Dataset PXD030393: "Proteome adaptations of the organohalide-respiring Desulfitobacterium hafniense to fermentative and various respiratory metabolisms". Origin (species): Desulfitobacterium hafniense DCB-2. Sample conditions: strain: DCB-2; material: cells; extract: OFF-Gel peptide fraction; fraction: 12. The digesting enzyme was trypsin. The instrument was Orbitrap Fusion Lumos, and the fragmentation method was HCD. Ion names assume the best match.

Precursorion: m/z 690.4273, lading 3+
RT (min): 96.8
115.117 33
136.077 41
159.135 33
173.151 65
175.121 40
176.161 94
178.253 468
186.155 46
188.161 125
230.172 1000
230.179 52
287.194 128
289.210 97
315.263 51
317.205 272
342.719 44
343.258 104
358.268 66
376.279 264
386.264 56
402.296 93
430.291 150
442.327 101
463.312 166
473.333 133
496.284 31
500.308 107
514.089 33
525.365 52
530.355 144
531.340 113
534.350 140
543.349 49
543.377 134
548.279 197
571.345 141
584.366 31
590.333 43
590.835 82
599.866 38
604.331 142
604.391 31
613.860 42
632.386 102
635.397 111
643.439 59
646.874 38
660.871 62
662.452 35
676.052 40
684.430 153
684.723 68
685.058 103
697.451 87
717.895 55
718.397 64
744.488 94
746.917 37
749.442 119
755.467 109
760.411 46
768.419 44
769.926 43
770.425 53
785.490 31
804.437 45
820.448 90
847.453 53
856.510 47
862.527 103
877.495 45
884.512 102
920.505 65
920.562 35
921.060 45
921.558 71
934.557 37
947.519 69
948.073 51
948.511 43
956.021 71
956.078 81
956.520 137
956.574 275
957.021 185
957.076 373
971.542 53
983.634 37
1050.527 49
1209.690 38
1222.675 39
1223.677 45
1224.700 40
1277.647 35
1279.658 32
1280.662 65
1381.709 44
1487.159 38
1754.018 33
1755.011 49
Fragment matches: y1 +K[+229.1629] at 376.279, y2 +P at 473.333, y3 +G at 530.355, y4 +L at 643.439, y5 +T at 744.488, y13++ at 785.490, b1 +[+229.1629]-G at 287.194, b2 +V at 386.264, b3 +N at 500.308, b4 +A at 571.345, b5 +L at 684.430, b6 +A at 755.467, b7 +E at 884.512, b8 +S at 971.542, b10++ +VR at 613.860, b10-NH3 at 1209.690, a2 at 358.268, a4 at 543.349, tag ion at 230.172
Possible peptides:
1. [+229.1629]-GVNALAESVRVTLGPK[+229.1629] [99%]
Mass error: +9.2 ppm | Share of listed intensity explained: 29% | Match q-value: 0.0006 | Observed mass: 2068.260 Da | Residues the ladder does not order: V9-R10